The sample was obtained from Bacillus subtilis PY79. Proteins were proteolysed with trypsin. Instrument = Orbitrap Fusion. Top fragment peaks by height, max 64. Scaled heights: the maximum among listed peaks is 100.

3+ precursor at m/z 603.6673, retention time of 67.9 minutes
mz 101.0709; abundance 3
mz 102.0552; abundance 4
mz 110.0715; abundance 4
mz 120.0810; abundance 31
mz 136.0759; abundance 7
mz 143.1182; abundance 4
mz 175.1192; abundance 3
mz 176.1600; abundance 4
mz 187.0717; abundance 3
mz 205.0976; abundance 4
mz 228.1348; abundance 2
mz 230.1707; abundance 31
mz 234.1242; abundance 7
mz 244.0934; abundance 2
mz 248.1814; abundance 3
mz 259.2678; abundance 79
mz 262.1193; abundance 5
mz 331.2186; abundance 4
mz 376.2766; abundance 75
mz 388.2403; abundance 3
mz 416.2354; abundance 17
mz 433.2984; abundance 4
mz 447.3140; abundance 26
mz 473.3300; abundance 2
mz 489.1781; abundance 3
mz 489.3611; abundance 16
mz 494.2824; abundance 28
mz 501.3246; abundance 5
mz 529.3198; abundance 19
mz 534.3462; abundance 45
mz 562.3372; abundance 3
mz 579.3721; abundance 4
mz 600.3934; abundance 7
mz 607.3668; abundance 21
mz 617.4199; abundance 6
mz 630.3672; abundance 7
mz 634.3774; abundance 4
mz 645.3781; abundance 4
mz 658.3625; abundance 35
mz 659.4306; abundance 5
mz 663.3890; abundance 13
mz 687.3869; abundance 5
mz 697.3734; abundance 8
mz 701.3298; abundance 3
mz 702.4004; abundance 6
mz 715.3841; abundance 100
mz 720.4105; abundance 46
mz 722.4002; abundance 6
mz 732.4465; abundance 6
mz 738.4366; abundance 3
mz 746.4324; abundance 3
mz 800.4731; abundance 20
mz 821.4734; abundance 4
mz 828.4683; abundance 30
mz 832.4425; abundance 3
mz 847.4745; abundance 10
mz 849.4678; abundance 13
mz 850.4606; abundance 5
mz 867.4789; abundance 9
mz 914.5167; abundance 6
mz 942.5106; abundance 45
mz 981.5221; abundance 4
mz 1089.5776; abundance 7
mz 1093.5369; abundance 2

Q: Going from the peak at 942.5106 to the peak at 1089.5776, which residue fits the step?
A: Gap: 147.0670 | Match: phenylalanine (F) | Residue mass: 147.0684

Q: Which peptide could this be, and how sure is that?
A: [TMT6plex]-GELEGINFGESAK[TMT6plex], firm

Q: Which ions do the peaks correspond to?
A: 102.0552: immonium E, 120.0810: immonium F, 187.0717: internal EG, 205.0976: internal FG, 228.1348: internal IN, 230.1707: tag ion, 234.1242: internal NF-CO, 262.1193: internal NF, 376.2766: y1, 388.2403: a2, 416.2354: b2, 447.3140: y2, 501.3246: a3, 529.3198: b3, 534.3462: y3, 630.3672: a4, 645.3781: y4-H2O, 658.3625: b4, 663.3890: y4, 687.3869: a5, 702.4004: y5-H2O, 715.3841: b5, 720.4105: y5, 800.4731: a6, 828.4683: b6, 849.4678: y6-H2O, 850.4606: y6-NH3, 867.4789: y6, 914.5167: a7, 942.5106: b7, 981.5221: y7, 1089.5776: b8